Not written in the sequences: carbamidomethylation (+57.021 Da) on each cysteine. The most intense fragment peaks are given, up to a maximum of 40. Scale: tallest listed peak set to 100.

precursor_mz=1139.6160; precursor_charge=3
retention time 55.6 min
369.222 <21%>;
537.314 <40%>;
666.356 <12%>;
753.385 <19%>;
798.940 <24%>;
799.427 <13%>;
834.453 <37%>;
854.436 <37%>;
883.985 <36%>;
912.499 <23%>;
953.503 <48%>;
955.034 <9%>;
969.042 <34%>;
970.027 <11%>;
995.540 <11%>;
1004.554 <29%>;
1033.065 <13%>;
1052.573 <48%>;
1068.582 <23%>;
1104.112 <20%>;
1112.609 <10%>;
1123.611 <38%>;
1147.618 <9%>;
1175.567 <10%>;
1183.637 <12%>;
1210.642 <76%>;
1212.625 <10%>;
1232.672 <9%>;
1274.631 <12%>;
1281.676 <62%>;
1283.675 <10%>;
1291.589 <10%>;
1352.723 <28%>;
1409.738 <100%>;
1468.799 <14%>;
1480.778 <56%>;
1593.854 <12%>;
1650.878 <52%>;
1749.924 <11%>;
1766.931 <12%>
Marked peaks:
y3+	369.222
y5+	537.314
y6+	666.356
y7+	753.385
y8+	854.436
y9+	953.503
y10+	1052.573
y11+	1123.611
y12+	1210.642
y13+	1281.676
y14+	1352.723
y15+	1409.738
y16+	1480.778
y17+	1593.854
y18+	1650.878
b15+	1468.799
b17++	798.940
b18++	834.453
b19++	883.985
b20++	912.499
b21++	969.042
b22++	1004.554
b23++	1033.065
b24++	1068.582
b25++	1104.112
b26++	1147.618
b28++	1232.672
b22-H2O++	995.540
Assignment: KKPLTTLSAGDAGLDGAAVGLAGAASAVVTSEPAPPR [99%]
Modified residues: none
Chemical formula: C148H250N42O50
Theoretical neutral mass: 3415.8311 Da
Explained intensity: 88%
Bonds covered: 18 of 36
Protein: Electron transfer flavoprotein subunit beta (fixA, Q0RDG6)
Species: Frankia alni
Neutral mass: 3415.826 Da

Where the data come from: Sampled organism(s): Frankia alni. Sample conditions: strain: ACN14a. The protease here was trypsin. Recorded on Q Exactive HF.